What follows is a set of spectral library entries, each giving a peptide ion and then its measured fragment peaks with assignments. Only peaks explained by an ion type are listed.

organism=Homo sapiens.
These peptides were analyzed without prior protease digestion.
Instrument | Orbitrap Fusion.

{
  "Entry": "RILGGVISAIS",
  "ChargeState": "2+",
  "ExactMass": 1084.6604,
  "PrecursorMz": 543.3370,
  "peakList": {"867.54": [100, "b9+"],"849.52": [3, "b9-H2O+"],"839.54": [68, "a9+"],"796.50": [20, "b8+"],"778.49": [63, "b8-H2O+"],"768.51": [4, "a8+"],"709.47": [15, "b7+"],"681.47": [9, "a7+"],"596.39": [64, "b6+"],"568.39": [7, "a6+"],"497.32": [12, "b5+"],"425.27": [2, "b9-H2O++"],"398.75": [3, "b8++"],"383.28": [2, "b3+"],"272.16": [2, "y3-H2O+"],"219.13": [5, "y2+"]}
}
Est. probability: 0.99